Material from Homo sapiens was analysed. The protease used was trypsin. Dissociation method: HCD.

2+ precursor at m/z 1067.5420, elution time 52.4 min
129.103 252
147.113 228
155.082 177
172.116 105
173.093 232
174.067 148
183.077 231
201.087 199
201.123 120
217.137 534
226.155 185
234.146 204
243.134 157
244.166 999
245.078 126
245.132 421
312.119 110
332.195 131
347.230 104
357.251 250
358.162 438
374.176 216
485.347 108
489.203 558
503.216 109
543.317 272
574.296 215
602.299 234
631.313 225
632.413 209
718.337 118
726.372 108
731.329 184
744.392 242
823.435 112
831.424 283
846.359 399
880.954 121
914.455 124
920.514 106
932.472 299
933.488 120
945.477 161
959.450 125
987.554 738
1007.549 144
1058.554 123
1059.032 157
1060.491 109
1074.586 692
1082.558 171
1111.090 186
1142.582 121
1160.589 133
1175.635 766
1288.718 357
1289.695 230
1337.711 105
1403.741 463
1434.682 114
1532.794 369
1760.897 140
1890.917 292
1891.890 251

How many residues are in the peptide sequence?
18 amino acid residues.

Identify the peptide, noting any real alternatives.
MLEDLEDLTSPEEFKLPK, 0.99

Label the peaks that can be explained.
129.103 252 y1-H2O
147.113 228 y1
155.082 177 unassigned
172.116 105 unassigned
173.093 232 unassigned
174.067 148 unassigned
183.077 231 unassigned
201.087 199 unassigned
201.123 120 unassigned
217.137 534 a2
226.155 185 y2-H2O
234.146 204 unassigned
243.134 157 int(LE)
244.166 999 y2
245.078 126 int(ED)
245.132 421 b2
312.119 110 unassigned
332.195 131 unassigned
347.230 104 unassigned
357.251 250 y3
358.162 438 int(LED)
374.176 216 b3
485.347 108 y4
489.203 558 b4
503.216 109 int(PEEF)
543.317 272 unassigned
574.296 215 unassigned
602.299 234 unassigned
631.313 225 int(PEEFK)
632.413 209 y5
718.337 118 unassigned
726.372 108 unassigned
731.329 184 b6
744.392 242 int(PEEFKL)
823.435 112 y14 2+
831.424 283 unassigned
846.359 399 b7
880.954 121 y15 2+
914.455 124 unassigned
920.514 106 unassigned
932.472 299 unassigned
933.488 120 unassigned
945.477 161 y16 2+
959.450 125 b8
987.554 738 y8
1007.549 144 unassigned
1058.554 123 unassigned
1059.032 157 parent-NH3 2+
1060.491 109 b9
1074.586 692 y9
1082.558 171 unassigned
1111.090 186 unassigned
1142.582 121 unassigned
1160.589 133 unassigned
1175.635 766 y10
1288.718 357 y11
1289.695 230 unassigned
1337.711 105 unassigned
1403.741 463 y12
1434.682 114 unassigned
1532.794 369 y13
1760.897 140 y15
1890.917 292 b16
1891.890 251 unassigned